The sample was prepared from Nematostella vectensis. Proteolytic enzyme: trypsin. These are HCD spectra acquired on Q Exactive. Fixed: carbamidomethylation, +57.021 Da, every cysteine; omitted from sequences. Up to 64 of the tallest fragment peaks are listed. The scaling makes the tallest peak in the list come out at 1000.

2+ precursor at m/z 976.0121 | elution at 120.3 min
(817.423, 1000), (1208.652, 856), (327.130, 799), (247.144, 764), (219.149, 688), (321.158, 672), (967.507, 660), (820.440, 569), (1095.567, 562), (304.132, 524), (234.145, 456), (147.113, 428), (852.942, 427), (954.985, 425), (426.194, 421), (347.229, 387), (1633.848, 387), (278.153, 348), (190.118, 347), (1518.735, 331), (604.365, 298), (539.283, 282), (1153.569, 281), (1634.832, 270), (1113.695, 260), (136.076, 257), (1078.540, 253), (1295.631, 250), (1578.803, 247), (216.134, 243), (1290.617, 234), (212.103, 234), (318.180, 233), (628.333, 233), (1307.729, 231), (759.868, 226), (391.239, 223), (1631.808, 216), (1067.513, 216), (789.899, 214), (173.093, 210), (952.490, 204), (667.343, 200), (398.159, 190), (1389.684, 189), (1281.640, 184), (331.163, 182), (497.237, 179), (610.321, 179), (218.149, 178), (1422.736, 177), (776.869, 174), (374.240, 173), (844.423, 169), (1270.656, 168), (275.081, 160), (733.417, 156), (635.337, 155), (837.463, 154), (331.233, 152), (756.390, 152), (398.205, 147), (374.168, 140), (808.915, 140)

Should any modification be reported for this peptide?
Negative.

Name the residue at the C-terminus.
That is lysine (K).

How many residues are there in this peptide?
Peptide length = 18 residues.

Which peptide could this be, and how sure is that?
FVAPNDVLQFSEGSILSK
How sure: secure
Next best: none in contention

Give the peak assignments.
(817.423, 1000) y15++, (1208.652, 856) y11, (327.130, 799) PND internal, (247.144, 764) b2, (219.149, 688) a2, (321.158, 672) ?, (967.507, 660) y9, (820.440, 569) y8, (1095.567, 562) y10, (304.132, 524) ?, (234.145, 456) y2, (147.113, 428) y1, (852.942, 427) y16++, (954.985, 425) ?, (426.194, 421) ?, (347.229, 387) y3, (1633.848, 387) y15, (278.153, 348) ?, (190.118, 347) ?, (1518.735, 331) ?, (604.365, 298) y6, (539.283, 282) y10-H2O++, (1153.569, 281) ?, (1634.832, 270) ?, (1113.695, 260) ?, (136.076, 257) ?, (1078.540, 253) y10-NH3, (1295.631, 250) ?, (1578.803, 247) ?, (216.134, 243) y2-H2O, (1290.617, 234) ?, (212.103, 234) PN internal, (318.180, 233) b3, (628.333, 233) ?, (1307.729, 231) y12, (759.868, 226) ?, (391.239, 223) ?, (1631.808, 216) ?, (1067.513, 216) ?, (789.899, 214) ?, (173.093, 210) ?, (952.490, 204) ?, (667.343, 200) PNDVLQ internal, (398.159, 190) ?, (1389.684, 189) ?, (1281.640, 184) ?, (331.163, 182) ?, (497.237, 179) ?, (610.321, 179) ?, (218.149, 178) ?, (1422.736, 177) y13, (776.869, 174) ?, (374.240, 173) ?, (844.423, 169) y16-NH3++, (1270.656, 168) ?, (275.081, 160) ?, (733.417, 156) ?, (635.337, 155) ?, (837.463, 154) ?, (331.233, 152) ?, (756.390, 152) ?, (398.205, 147) ?, (374.168, 140) ?, (808.915, 140) y15-NH3++

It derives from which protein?
Translation initiation factor eIF2B subunit beta (NEMVEDRAFT_v1g240614, A7RTR4), residues 291 to 308.

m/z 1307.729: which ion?
For m/z 1307.729, the assignment is y12: the last 12 residues (VLQFSEGSILSK), charge 1+.